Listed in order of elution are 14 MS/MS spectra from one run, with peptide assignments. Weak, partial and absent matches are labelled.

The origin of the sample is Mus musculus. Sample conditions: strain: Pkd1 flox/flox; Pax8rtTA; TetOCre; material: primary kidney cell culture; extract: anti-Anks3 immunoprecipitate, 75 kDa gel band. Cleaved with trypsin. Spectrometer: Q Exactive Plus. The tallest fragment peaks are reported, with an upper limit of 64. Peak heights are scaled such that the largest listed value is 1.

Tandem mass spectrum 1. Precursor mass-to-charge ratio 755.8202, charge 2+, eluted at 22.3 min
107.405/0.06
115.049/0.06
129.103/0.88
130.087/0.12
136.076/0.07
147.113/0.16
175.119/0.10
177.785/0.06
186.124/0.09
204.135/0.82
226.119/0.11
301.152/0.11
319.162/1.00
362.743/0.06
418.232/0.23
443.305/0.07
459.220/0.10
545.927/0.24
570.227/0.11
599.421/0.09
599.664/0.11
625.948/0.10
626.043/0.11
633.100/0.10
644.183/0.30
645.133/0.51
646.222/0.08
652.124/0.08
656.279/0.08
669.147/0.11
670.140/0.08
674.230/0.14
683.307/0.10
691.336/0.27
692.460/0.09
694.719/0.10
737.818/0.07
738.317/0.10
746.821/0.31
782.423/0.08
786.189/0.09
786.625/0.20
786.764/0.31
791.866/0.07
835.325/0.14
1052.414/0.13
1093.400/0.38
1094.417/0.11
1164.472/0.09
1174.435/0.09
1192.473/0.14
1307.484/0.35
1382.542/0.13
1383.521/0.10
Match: unassigned

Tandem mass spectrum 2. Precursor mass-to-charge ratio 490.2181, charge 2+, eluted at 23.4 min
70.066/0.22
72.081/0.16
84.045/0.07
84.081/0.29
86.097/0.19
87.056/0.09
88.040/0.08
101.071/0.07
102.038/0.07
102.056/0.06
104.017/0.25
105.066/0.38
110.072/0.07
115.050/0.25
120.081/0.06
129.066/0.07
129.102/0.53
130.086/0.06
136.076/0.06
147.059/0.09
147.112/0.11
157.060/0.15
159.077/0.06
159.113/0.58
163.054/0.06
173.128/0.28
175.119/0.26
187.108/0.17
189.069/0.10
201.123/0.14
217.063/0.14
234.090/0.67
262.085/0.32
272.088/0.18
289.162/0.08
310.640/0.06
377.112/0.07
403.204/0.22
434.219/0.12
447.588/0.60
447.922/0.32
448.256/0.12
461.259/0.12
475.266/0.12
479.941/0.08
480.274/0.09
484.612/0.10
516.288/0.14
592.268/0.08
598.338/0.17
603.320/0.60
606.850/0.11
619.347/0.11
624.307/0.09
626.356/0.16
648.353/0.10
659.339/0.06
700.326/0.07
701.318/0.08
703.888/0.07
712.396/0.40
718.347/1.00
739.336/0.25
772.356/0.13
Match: SC[+71.0371]DSLNNR - moderate, 70% / something unlisted - very low, 30%
Annotated peaks:
  86.097 immonium L/I
  87.056 immonium N
  88.040 immonium D
  175.119 y1
  234.090 a2
  262.085 b2
  289.162 y2
  377.112 b3
  403.204 y3
  516.288 y4
  603.320 y5
  701.318 y6-17
  718.347 y6

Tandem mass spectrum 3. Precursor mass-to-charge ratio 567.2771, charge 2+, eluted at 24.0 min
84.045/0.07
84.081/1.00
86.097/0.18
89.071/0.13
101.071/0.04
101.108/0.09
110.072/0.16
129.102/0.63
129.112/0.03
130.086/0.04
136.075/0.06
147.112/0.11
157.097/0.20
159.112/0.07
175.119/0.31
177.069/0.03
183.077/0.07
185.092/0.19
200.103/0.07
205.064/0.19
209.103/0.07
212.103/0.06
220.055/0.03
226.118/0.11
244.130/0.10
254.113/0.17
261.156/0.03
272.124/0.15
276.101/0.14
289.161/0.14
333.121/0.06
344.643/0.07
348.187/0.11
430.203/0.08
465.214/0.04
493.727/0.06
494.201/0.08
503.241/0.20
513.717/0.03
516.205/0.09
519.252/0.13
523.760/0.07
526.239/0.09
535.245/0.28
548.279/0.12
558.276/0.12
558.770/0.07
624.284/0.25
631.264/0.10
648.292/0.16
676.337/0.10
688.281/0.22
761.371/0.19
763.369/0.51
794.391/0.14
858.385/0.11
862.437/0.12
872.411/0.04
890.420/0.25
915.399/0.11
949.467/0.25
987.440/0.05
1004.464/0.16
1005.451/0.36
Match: KN[+0.9840]ELETENR - very high, 99%
Annotated peaks:
  84.045 immonium E-18
  84.081 immonium K-17
  86.097 immonium L/I
  101.108 a1
  129.112 immonium R
  175.119 y1
  226.118 b2-18
  244.130 b2
  289.161 y2
  519.252 y4
  558.276 prec-18^2+
  558.770 prec-17^2+
  631.264 y5-17
  648.292 y5
  761.371 y6
  872.411 y7-18
  890.420 y7
  987.440 y8-18
  1005.451 y8

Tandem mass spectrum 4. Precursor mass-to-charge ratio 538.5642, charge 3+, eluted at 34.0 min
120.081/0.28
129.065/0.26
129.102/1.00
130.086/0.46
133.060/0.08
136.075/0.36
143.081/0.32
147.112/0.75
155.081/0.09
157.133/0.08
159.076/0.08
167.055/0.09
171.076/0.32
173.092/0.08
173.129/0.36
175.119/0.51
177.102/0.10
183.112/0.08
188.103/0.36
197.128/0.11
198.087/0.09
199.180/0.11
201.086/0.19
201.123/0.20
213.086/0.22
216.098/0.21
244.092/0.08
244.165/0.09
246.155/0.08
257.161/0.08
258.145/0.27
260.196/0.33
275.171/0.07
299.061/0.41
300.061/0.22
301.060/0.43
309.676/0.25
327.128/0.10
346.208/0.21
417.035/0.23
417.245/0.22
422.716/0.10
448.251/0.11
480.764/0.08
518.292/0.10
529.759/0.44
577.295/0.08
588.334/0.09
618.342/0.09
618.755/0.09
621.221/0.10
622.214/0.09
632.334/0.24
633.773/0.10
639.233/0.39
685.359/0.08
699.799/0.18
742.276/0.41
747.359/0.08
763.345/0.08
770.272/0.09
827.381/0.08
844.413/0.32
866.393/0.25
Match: NTDQASMPDNTAAQK and a sodium ion in place of a proton (+21.982 Da), position not fixed by the fragments - high, 90%
Annotated peaks:
  129.102 y1-18
  130.086 y1-17
  147.112 y1
  188.103 a2
  198.087 b2-18
  216.098 b2
  257.161 y2-18
  258.145 y2-17
  275.171 y2
  327.128 internal PDN
  346.208 y3
  417.245 y4
  518.292 y5
  621.221 b6-18
  632.334 y6
  639.233 b6
  699.799 y13^2+
  742.276 a7
  747.359 y7
  770.272 b7
  827.381 y8-17
  844.413 y8

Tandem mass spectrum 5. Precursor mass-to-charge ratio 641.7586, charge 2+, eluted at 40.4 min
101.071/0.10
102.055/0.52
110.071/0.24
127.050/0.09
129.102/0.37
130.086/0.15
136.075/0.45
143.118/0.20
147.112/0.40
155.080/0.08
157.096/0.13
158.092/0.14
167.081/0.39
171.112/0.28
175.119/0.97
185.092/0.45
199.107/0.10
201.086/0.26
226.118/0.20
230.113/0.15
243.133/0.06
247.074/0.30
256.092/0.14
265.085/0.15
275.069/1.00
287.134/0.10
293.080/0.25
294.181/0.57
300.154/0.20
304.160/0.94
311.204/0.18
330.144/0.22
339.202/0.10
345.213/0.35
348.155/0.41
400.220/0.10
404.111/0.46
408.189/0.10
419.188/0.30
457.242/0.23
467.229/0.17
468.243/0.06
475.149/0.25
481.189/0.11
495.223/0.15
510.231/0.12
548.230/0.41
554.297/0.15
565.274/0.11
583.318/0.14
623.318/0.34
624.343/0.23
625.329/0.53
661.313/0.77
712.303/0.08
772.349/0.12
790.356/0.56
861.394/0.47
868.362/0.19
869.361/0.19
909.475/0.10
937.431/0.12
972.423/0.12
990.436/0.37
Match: EM[+31.9898]EAELEDER - high, 90%
Annotated peaks:
  102.055 a1
  158.092 y1-17
  175.119 y1
  201.086 internal EA
  243.133 internal EL
  265.085 a2
  275.069 b2-18
  287.134 y2-17
  293.080 b2
  304.160 y2
  404.111 b3-18
  419.188 y3
  475.149 b4-18
  548.230 y4
  661.313 y5
  772.349 y6-18
  790.356 y6
  861.394 y7
  972.423 y8-18
  990.436 y8

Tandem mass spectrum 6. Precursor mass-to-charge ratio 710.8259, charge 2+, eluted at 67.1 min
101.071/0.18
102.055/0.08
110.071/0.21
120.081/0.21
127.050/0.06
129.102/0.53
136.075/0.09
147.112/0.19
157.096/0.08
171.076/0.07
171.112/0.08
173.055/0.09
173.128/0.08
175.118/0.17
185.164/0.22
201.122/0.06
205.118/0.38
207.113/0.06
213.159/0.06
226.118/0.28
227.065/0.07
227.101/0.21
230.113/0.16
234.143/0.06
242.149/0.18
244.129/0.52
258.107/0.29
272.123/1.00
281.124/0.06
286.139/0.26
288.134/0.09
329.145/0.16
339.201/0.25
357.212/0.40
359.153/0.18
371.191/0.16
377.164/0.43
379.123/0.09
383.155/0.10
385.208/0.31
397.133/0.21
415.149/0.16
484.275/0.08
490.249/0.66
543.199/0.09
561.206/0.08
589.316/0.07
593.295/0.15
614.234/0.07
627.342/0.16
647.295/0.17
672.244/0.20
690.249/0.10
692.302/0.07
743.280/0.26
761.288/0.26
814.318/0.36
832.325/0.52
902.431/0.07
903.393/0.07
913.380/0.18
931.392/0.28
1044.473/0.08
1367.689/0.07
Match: EDSTQEAAVLN[+0.9840]GVS - very high, 98%
Annotated peaks:
  101.071 immonium Q
  102.055 a1
  205.118 y2
  227.065 b2-18
  242.149 internal AAV
  244.129 y3-18
  272.123 internal EAA
  286.139 internal LN[+0.9840]G
  329.145 internal QEA
  359.153 y4-18
  371.191 internal EAAV
  377.164 y4
  385.208 internal VLN[+0.9840]G
  415.149 b4-18
  490.249 y5
  543.199 b5-18
  561.206 b5
  589.316 y6
  672.244 b6-18
  690.249 b6
  743.280 b7-18
  761.288 b7
  814.318 b8-18
  832.325 b8
  903.393 a9
  913.380 b9-18
  931.392 b9
  1044.473 b10

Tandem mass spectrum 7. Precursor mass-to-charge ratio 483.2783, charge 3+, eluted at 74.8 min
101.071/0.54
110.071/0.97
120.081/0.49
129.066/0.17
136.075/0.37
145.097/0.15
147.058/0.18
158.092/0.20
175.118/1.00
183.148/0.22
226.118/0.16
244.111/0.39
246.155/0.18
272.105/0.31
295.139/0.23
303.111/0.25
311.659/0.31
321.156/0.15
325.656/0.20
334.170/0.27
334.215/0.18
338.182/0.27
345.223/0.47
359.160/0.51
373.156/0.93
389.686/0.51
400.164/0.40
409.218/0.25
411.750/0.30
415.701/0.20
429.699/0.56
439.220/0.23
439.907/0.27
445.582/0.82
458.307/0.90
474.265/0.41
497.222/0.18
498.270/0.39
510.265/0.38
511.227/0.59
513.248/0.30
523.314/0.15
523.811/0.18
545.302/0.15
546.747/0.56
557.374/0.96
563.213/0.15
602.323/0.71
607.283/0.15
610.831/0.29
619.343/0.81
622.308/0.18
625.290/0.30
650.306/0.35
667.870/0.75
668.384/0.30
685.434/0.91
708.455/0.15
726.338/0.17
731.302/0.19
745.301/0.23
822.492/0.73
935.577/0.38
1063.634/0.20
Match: LPC[+71.0371]QLHQVIVAR - high, 90%
Annotated peaks:
  101.071 immonium Q
  110.071 immonium H
  158.092 y1-17
  175.118 y1
  183.148 a2
  246.155 y2
  345.223 y3
  400.164 internal PC[+71.0371]Q
  411.750 y7^2+
  445.582 y11^3+
  458.307 y4
  513.248 b4
  523.811 y9-17^2+
  557.374 y5
  610.831 y10-17^2+
  619.343 y10^2+
  650.306 internal PC[+71.0371]QLH
  667.870 y11^2+
  685.434 y6
  822.492 y7
  935.577 y8
  1063.634 y9

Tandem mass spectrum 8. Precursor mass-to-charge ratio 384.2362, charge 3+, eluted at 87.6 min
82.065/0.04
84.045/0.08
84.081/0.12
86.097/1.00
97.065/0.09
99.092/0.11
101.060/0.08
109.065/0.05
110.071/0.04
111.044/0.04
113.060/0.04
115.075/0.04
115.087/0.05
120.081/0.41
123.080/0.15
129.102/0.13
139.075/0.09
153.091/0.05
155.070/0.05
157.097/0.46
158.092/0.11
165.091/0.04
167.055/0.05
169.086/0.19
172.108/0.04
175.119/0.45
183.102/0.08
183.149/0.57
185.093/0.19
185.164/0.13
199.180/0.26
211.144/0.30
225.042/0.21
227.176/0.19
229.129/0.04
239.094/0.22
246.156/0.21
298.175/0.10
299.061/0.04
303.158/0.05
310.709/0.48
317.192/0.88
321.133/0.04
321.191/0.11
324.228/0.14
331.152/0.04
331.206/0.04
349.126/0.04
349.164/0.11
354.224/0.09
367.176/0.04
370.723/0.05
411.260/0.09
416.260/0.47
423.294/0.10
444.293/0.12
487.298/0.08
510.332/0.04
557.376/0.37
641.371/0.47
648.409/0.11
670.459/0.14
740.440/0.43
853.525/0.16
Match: SPILVAT[-18.0106]AVAAR - high, 90%
Annotated peaks:
  86.097 immonium L/I
  157.097 a2
  158.092 y1-17
  175.119 y1
  183.149 internal PI-28
  185.093 b2
  199.180 internal IL-28
  211.144 internal PI
  227.176 internal IL
  229.129 y2-17
  246.156 y2
  298.175 b3
  317.192 y3
  321.191 y7^2+
  324.228 internal PIL
  370.723 y8^2+
  411.260 b4
  416.260 y4
  423.294 internal PILV
  487.298 y5
  510.332 b5
  641.371 y7
  740.440 y8
  853.525 y9

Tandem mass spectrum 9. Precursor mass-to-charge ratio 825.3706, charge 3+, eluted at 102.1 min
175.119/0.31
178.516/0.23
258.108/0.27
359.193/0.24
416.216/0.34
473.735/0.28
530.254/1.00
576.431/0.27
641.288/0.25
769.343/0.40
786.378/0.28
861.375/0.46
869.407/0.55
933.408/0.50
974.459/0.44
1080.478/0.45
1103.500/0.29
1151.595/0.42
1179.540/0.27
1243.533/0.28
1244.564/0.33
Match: TKIDC[+57.0215]D[+14.0157]NLEQYFM[+15.9949]QQGGGPDK - low, 40% / TKID[+14.0157]C[+57.0215]DNLEQYFM[+15.9949]QQGGGPDK - low, 40% / TK[+14.0157]IDC[+57.0215]DNLEQYFM[+15.9949]QQGGGPDK - very low, 10%
Annotated peaks (best match):
  258.108 internal EQ
  359.193 y3
  416.216 y4
  530.254 y6
  641.288 y7-17
  769.343 y8-17
  786.378 y8
  861.375 b7
  869.407 y9-64
  933.408 y9
  974.459 b8
  1080.478 y10
  1103.500 b9
  1179.540 y11-64
  1243.533 y11

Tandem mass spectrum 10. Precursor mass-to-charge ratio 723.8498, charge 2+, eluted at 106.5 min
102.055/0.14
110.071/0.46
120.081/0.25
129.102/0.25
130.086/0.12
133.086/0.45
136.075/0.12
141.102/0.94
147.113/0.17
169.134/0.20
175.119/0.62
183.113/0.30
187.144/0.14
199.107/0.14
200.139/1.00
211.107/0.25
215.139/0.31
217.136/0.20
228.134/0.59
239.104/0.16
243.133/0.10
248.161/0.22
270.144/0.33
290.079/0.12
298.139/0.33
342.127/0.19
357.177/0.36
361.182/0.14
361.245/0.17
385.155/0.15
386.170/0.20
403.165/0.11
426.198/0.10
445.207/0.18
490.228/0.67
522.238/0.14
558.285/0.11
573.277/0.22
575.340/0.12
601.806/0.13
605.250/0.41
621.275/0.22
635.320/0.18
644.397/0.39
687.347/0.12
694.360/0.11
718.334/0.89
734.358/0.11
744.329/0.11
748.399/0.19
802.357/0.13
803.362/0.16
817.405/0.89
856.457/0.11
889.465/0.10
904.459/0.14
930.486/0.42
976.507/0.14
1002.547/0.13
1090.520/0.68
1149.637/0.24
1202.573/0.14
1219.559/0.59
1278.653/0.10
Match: NLQ[+0.9840]C[+57.0215]LVIDEADR - very high, 99%
Annotated peaks:
  102.055 immonium E
  175.119 y1
  200.139 a2
  211.107 b2-17
  215.139 internal LQ[+0.9840]-28
  228.134 b2
  243.133 internal LQ[+0.9840]
  290.079 internal Q[+0.9840]C[+57.0215]
  357.177 b3
  361.182 y3
  403.165 internal LQ[+0.9840]C[+57.0215]
  490.228 y4
  605.250 y5
  718.334 y6
  817.405 y7
  930.486 y8
  1090.520 y9
  1219.559 y10

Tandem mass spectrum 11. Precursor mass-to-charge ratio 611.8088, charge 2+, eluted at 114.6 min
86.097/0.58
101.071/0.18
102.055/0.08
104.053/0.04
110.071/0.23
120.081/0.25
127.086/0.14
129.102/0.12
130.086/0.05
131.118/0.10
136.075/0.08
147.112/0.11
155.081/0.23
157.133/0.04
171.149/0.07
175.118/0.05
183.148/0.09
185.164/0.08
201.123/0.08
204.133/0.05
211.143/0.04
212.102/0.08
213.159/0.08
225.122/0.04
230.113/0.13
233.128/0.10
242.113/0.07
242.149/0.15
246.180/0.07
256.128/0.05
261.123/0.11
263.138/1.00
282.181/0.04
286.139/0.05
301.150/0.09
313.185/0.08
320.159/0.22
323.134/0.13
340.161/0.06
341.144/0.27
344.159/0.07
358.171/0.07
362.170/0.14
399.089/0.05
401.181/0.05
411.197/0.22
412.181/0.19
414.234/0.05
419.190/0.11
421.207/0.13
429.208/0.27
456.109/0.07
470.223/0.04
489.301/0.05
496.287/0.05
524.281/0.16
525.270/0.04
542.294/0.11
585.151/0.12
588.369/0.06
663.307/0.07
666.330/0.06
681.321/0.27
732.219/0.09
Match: QTQAIPYTGPF - very high, 99%
Annotated peaks:
  86.097 immonium L/I
  101.071 a1
  120.081 immonium F
  127.086 internal GP-28
  136.075 immonium Y
  155.081 internal GP
  183.148 internal IP-28
  211.143 internal IP
  212.102 b2-18
  230.113 b2
  233.128 internal PY-28
  256.128 internal TGP
  261.123 internal PY
  263.138 y2
  282.181 internal AIP
  301.150 internal TQA
  313.185 internal QAI
  320.159 y3
  340.161 b3-18
  341.144 b3-17
  344.159 internal PYT-18
  358.171 b3
  362.170 internal PYT
  411.197 b4-18
  412.181 b4-17
  414.234 internal TQAI
  419.190 internal PYTG
  421.207 y4
  429.208 b4
  524.281 b5-18
  525.270 b5-17
  542.294 b5
  663.307 y6-18
  681.321 y6

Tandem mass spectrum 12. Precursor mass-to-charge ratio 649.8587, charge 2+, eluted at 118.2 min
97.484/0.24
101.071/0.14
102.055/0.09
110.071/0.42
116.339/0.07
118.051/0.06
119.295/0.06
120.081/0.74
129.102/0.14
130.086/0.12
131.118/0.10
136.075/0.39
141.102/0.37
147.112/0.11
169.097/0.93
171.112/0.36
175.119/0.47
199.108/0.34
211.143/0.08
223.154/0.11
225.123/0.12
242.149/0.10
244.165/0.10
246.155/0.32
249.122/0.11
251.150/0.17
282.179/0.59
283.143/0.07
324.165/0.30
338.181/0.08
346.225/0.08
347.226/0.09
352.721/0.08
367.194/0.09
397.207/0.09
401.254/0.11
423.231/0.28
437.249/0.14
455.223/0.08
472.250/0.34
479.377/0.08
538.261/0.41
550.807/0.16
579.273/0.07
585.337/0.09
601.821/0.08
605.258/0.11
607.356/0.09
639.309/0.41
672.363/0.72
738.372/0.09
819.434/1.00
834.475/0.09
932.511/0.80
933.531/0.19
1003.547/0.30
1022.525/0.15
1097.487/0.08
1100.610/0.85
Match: PTPALFSLPEAR - very high, 99%
Annotated peaks:
  102.055 immonium E
  120.081 immonium F
  141.102 internal PA-28
  169.097 internal PA
  171.112 a2
  175.119 y1
  199.108 b2
  211.143 internal LP
  246.155 y2
  282.179 internal PAL
  367.194 b4
  455.223 y4-17
  472.250 y4
  550.807 y10^2+
  585.337 y5
  672.363 y6
  819.434 y7
  932.511 y8
  1003.547 y9
  1100.610 y10

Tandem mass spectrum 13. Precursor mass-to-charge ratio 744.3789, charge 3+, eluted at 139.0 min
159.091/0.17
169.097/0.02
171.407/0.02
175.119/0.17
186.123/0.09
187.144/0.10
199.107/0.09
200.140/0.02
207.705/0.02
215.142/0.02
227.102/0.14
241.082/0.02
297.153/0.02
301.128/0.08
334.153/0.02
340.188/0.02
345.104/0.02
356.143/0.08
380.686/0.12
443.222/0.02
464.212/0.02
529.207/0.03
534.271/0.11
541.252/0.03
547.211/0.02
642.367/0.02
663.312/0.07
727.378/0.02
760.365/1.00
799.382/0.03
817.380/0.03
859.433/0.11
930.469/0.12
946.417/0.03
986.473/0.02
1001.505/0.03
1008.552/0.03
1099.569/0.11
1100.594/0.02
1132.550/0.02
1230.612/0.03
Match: none found

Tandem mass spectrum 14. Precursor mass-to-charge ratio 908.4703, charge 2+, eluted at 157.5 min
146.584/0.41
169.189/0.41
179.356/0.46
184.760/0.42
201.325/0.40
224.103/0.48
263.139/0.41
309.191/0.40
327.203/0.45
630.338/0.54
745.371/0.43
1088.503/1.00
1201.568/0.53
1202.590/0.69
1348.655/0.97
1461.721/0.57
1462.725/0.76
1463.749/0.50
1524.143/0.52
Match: GPSLLFLDEVDALC[+57.0215]PR[+14.0157] - very low, 35% / something unlisted - moderate, 65%
Annotated peaks:
  224.103 b3-18
  630.338 y5
  745.371 y6
  1088.503 y9
  1201.568 y10
  1348.655 y11
  1461.721 y12
  1462.725 y12 isotope